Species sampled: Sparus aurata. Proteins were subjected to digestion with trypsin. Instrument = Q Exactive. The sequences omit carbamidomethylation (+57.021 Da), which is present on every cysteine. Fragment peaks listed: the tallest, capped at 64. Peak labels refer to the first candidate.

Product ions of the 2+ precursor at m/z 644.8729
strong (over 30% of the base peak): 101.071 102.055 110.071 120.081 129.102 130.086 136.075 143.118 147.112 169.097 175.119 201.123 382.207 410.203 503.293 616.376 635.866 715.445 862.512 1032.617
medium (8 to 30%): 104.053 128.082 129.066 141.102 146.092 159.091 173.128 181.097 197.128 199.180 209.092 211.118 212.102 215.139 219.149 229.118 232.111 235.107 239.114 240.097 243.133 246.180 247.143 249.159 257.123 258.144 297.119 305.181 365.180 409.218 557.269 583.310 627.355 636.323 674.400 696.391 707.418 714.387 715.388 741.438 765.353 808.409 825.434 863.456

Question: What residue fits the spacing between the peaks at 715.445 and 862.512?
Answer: Taking the difference yields 147.067, in agreement with phenylalanine (F), residue mass 147.068.

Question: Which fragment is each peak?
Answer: y1 +R = 175.119, y5 = 503.293, y6 +I = 616.376, y7 +V = 715.445, y8 +F = 862.512, y10 +GI = 1032.617, b2 +QQ = 257.123, b2-H2O = 239.114, b2-NH3 = 240.097, b3-NH3 = 297.119, b4-H2O = 409.218, b4-NH3 = 410.203, b5-NH3 = 557.269, a1 = 101.071, parent-H2O++ = 635.866, imm F = 120.081

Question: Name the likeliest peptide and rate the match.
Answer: QQGIFVIGIGTR
P(correct): 0.99

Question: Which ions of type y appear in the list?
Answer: y1, y5, y6, y7, y8 and y10.